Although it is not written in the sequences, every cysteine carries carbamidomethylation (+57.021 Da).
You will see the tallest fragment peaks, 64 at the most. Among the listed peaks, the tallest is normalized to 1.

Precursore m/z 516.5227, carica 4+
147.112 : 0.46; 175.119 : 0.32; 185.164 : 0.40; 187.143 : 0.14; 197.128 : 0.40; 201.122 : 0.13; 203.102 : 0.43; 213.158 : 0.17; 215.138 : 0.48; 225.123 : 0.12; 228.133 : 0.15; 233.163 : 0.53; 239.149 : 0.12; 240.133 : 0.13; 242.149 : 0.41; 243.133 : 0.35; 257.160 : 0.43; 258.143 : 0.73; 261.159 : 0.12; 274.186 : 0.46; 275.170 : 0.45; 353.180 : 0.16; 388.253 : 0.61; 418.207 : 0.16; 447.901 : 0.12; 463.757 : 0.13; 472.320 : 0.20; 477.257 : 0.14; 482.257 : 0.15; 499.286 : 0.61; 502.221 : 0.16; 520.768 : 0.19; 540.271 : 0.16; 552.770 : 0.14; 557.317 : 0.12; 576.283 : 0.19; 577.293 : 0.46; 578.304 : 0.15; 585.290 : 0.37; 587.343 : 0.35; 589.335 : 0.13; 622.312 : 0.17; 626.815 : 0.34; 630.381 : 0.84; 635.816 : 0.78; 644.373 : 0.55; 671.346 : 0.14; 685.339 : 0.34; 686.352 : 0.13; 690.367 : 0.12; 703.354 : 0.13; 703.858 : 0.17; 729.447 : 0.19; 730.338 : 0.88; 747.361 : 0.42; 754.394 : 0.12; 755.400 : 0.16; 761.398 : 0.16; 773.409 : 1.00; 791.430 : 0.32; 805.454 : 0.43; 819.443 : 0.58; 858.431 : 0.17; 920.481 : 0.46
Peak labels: y(1) = 147.112, y(2) = 275.170, y(3) = 388.253, y(5) = 630.381, y(6) = 729.447, y(8)++ = 482.257, b(4) = 502.221, b(6) = 730.338, b(7) = 858.431, y(2)-H2O = 257.160, y(2)-NH3 = 258.143, y(4)-H2O = 499.286, b(8)-H2O++ = 477.257, b(10)-H2O++ = 585.290, a(2) = 203.102
Candidate: TEDRLDKIESM(ox)VIELQK
Confidence: almost certain
PTMs: oxidation on M11
Theoretical neutral mass: 2062.0616 Da
Precursor mass error: +0.0 ppm
Explained intensity: 33%
Cleavages seen: 9 of 16
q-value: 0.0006
Protein match: Peroxisomal membrane protein PEX14 (MEDL_43298, A0A8S3TNN7)
Residues: 145-161
Taxon: Mytilus edulis
Measured neutral mass: 2062.062 Da
Order not shown by the fragments: T1-R4, L5-D6, I8-E9, S10-M11, I13-E14

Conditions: Sample source (organism): Mytilus edulis. Experimental condition: material: digestive gland mitochondria; extract: phosphoprotein enrichment; treatment: normoxic control. Digestion was done with trypsin. The instrument in this experiment was Q Exactive.